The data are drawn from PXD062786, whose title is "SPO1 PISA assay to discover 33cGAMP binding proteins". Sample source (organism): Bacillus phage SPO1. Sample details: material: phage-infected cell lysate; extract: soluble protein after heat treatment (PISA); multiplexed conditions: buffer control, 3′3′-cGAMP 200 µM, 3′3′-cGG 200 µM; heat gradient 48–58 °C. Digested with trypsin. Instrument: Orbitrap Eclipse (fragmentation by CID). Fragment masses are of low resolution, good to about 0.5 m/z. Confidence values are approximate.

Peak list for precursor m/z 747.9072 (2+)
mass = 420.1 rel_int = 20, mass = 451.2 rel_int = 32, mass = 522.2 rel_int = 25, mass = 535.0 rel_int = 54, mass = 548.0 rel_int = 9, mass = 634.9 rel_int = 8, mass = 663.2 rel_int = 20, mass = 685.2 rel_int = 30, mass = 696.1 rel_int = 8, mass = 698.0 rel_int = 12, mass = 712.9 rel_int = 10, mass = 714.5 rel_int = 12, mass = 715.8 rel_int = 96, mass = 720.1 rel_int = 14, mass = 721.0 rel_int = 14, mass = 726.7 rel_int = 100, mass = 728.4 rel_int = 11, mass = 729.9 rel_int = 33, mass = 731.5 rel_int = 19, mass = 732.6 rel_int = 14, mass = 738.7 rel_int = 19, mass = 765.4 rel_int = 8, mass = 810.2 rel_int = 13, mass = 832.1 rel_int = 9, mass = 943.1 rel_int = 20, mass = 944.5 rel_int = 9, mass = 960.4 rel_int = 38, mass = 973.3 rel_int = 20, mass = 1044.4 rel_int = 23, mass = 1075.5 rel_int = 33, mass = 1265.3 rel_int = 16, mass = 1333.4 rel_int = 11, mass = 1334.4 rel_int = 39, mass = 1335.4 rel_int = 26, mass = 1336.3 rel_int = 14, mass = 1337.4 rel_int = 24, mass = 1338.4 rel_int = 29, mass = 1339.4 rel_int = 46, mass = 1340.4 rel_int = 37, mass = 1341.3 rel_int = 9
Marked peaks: y1 +K[+304.2071] 451.2, y2 +A 522.2, y3 +Y 685.2, y5 +QF 960.4, y6 +D 1075.5, b1 +[+304.2071]-D 420.1, b2 +D 535.0, b3 +Q 663.2, b4 +F 810.2, b5 +Y 973.3, b6 +A 1044.4, prec-H2O++ 738.7
Leading candidate: [+304.2071]-DDQFYAK[+304.2071]
Confidence: very high
Other possibilities: n/a
PTMs: a TMTpro tag on the N-terminus and a TMTpro tag on K7 | Theoretical neutral mass: 1493.8011 Da | Observed mass: 1493.800 Da | Residues the ladder does not order: none